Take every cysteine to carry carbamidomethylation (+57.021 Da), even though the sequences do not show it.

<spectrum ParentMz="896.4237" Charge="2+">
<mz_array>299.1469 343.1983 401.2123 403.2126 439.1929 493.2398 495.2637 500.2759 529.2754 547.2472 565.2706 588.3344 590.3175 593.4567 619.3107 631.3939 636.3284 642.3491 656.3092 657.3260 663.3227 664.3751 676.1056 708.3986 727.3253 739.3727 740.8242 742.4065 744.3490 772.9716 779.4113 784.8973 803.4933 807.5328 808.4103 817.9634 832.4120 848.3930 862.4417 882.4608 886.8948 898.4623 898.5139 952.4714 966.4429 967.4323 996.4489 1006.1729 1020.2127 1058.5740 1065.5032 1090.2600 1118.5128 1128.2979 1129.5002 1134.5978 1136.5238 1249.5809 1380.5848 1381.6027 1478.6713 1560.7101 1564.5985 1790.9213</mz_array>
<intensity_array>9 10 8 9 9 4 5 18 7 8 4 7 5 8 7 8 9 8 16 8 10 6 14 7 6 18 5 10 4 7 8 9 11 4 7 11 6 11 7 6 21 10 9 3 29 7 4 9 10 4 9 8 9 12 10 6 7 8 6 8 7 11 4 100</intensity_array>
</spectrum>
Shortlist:
- DVVVSYYYFYQM[+15.9949]AK - 90%
Mass error: +5.7 ppm | Matched intensity: 23% | Cleavages seen: 6 of 13 | Protein: Sulfotransferase 1 family member D1 (Sult1d1, Q3UZZ6) | Position in protein: 134-147 | Neutral mass: 1790.833 Da | Order not fixed by the main ion series: D1-V3, V4-S5, Y8-F9, Q11-K14
Assignments: 493.2398 y4, 500.2759 b5, 656.3092 y5, 663.3227 b6, 739.3727 y6-CH4SO, 966.4429 y7, 1065.5032 y8-CH4SO, 1118.5128 b9-H2O, 1129.5002 y8, 1136.5238 b9, 1478.6713 y11, 1560.7101 y12-NH3

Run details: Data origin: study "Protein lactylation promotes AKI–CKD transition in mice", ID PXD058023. Sampled organism(s): Mus musculus. Sample conditions: material: kidney. Cleavage enzyme: trypsin. The instrument used was timsTOF Pro. Fragment m/z values are singly charged equivalents where a charge could be assigned, and as recorded otherwise.